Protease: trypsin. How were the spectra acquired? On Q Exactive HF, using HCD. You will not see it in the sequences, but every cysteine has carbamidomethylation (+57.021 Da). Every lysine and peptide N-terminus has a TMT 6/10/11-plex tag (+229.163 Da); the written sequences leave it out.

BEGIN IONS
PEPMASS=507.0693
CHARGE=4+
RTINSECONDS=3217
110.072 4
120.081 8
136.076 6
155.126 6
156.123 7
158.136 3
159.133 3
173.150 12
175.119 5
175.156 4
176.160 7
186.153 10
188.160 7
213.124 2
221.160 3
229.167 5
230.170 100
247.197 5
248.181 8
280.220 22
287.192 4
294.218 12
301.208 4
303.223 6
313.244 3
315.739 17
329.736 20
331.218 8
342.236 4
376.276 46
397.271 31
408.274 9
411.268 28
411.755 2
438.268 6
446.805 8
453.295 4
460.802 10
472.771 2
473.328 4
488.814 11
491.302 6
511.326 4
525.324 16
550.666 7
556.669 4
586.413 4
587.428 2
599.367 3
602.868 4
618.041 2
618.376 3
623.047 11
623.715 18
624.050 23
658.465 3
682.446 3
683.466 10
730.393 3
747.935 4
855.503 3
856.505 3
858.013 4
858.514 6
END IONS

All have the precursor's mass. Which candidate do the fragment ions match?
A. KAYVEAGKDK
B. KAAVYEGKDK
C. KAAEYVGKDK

KAYVEAGKDK, candidate A. b and y ions that find a matching peak: 13 for A, 8 for B and 8 for C.

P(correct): 99%
What each peak is: 136.076 is immonium Y; 230.170 is cleaved tag; 294.218 is b1^2; 329.736 is b2^2; 376.276 is y1; 411.268 is b3^2; 453.295 is y4^2; 460.802 is b4^2; 488.814 is y5^2; 491.302 is y2; 525.324 is b5^2; 550.666 is b9^3; 587.428 is b1; 602.868 is y7^2; 658.465 is b2